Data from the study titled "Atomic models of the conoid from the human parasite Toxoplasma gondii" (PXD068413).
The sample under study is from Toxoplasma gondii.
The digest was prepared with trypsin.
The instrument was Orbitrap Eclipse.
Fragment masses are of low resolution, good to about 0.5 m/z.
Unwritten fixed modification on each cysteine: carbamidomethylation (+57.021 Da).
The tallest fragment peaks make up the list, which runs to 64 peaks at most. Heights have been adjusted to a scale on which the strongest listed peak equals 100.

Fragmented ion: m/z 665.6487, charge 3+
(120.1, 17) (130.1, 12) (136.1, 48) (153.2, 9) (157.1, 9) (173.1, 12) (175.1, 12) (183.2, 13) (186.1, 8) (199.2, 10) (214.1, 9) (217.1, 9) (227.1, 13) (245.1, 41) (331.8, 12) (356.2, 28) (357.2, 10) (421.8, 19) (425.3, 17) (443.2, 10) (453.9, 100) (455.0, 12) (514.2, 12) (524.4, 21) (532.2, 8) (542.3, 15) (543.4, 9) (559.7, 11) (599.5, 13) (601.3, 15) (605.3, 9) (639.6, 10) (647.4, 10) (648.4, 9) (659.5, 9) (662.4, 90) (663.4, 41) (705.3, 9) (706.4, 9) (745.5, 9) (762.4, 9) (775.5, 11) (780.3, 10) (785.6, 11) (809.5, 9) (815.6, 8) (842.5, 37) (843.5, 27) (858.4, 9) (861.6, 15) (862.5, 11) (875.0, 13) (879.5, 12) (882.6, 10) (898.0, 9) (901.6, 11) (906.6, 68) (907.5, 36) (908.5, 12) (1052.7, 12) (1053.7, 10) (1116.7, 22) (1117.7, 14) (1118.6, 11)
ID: SSYPEESVPIPM(+15.99)PFWGR (probable)
Mods: oxidation on M12; Formula: C92H131N21O27S; Theoretical neutral mass: 1993.9244 Da; Error: -0.1 ppm; Intensity explained: 46%; Cleavages seen: 6 of 16; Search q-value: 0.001; Observed mass: 1993.924 Da; Stretches of unproven order: S1-S7, P9-I10, P13-W15, G16-R17
Marked peaks: F immonium at 120.1, Y immonium at 136.1, b2-H2O or y1-H2O at 157.1, y1 or b2 at 175.1, y2-H2O at 214.1, y5(2+) at 331.8, y7(2+) at 453.9, y5 at 662.4, y5 iso1 at 663.4, b7-H2O at 762.4, b7 at 780.3, y6 at 809.5, b8 at 879.5, b15(2+) at 882.6, y7 at 906.6, y7 iso1 at 907.5, y9 at 1116.7, y9 iso1 at 1117.7